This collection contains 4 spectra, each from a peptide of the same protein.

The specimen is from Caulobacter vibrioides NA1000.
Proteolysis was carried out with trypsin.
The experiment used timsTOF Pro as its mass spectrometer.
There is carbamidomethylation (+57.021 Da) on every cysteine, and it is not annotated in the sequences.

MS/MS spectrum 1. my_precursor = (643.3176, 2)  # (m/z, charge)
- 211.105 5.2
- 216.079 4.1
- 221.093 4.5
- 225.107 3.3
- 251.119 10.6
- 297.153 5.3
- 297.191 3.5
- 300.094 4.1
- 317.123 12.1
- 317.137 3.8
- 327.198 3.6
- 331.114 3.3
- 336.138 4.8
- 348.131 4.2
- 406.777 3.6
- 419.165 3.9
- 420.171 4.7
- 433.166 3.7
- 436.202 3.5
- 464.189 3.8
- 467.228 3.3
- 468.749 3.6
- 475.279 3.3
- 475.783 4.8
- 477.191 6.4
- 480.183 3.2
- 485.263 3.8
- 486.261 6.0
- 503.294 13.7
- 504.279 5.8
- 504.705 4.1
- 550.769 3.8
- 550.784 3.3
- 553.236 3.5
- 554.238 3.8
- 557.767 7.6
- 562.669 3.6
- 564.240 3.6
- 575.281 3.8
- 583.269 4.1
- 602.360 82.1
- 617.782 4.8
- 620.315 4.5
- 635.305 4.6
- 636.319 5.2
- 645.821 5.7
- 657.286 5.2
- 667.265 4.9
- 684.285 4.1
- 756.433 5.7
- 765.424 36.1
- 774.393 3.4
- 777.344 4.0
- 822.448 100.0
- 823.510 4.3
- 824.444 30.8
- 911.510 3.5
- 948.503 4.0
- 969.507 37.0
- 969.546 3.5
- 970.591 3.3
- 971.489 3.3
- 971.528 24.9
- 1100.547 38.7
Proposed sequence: ANMFGYVNTLR (prob. 99%)
Identified fragments: int GY 221.093 | b3 317.123 | int MFG 336.138 | a4 436.202 | b4 464.189 | int FGYV 467.228 | y8(2+) 485.263 | y4-NH3 486.261 | y4 503.294 | y9(2+) 550.784 | y5 602.360 | b6-NH3 667.265 | b6 684.285 | y6 765.424 | y7 822.448 | y8 969.507 | y9 1100.547

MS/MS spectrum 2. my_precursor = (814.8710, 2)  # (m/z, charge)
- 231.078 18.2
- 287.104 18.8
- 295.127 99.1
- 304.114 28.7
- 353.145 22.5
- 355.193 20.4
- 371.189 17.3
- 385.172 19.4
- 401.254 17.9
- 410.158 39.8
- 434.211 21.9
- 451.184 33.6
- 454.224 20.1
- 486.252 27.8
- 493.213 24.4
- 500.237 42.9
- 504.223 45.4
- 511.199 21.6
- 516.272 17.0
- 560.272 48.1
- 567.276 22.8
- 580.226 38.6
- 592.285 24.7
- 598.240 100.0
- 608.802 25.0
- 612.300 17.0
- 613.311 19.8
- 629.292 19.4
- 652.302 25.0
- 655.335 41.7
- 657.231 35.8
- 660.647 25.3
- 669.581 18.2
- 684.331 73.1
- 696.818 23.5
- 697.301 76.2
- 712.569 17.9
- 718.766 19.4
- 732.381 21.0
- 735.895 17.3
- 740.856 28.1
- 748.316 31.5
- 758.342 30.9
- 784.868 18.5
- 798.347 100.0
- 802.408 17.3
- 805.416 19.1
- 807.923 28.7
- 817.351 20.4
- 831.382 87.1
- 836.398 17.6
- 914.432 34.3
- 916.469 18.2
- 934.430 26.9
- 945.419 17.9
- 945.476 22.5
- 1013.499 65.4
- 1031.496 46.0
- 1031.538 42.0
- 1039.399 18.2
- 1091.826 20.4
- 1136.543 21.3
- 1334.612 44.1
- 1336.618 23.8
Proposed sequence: LAAEDPSFTVSTDFE (prob. 99%)
Identified fragments: y2 295.127 | int STD 304.114 | y3 410.158 | int STDF 451.184 | b5 500.237 | y4 511.199 | y5-H2O 580.226 | y5 598.240 | b7 684.331 | y6 697.301 | y7 798.347 | b8 831.382 | b9-H2O 914.432 | y8 945.419 | b10-H2O 1013.499 | b10 1031.496 | b13 1334.612

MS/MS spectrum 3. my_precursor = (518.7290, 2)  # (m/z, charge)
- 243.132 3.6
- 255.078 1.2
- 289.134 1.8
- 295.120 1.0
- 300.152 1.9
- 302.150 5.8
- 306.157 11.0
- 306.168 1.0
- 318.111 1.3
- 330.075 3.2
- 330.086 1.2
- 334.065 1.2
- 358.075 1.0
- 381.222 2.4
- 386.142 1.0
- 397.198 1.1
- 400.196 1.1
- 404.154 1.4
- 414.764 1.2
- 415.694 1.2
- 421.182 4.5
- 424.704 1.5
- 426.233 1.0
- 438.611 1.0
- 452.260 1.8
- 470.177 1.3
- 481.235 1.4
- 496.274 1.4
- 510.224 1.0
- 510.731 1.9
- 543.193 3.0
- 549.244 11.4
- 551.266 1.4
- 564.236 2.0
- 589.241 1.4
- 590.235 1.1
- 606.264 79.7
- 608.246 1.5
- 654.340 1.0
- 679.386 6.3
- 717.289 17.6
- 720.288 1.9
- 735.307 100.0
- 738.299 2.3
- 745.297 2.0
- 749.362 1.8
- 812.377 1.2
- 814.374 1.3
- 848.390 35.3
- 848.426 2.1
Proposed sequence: GMIQ(deam)GQDMR (prob. 99%)
Identified fragments: int IQ(deam) 243.132 | y2-NH3 289.134 | y5-NH3(2+) 295.120 | int IQ(deam)G 300.152 | b3 302.150 | y2 306.157 | y3-NH3 404.154 | y7-H2O(2+) 415.694 | y3 421.182 | y7(2+) 424.704 | precursor-NH3(2+) 510.224 | y4 549.244 | y5-NH3 589.241 | y5 606.264 | y6-H2O 717.289 | y6 735.307 | y7 848.390

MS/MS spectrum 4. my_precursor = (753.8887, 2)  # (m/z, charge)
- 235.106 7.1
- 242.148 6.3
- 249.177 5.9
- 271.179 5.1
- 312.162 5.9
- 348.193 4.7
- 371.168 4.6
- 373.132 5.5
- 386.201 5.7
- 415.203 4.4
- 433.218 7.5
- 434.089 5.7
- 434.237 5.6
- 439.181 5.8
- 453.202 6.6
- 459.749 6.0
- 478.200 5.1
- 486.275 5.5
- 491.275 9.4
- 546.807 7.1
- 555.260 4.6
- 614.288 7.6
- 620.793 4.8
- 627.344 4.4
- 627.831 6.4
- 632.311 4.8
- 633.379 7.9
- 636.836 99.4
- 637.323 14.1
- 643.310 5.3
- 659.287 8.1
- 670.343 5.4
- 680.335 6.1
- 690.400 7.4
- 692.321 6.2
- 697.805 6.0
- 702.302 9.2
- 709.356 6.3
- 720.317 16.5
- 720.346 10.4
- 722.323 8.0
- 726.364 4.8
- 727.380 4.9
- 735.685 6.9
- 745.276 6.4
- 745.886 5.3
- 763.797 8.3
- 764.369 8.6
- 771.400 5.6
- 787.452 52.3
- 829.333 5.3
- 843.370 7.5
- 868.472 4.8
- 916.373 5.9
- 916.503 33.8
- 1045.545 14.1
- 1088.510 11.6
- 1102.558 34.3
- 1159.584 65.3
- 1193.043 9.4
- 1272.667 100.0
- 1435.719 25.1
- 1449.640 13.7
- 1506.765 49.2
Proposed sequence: AYLGGEEPSIETIK (prob. 99%)
Identified fragments: b2 235.106 | b3 348.193 | int GGEE 373.132 | y12-H2O(2+) 627.831 | y12(2+) 636.836 | y6 690.400 | a7 692.321 | b7-H2O 702.302 | y13-H2O(2+) 709.356 | b7 720.317 | y7 787.452 | y8 916.503 | y9 1045.545 | y10 1102.558 | y11 1159.584 | y12 1272.667 | y13 1435.719 | precursor 1506.765

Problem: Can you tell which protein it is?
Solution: Elongation factor G (fusA, B8H414).

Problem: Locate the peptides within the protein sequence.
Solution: AYLGGEEPSIETIK (229-242), LAAEDPSFTVSTDFE (431-445), GMIQGQDMR (629-637), ANMFGYVNTLR (650-660).

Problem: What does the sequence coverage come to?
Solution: In residues: 49 of 692, or 7%.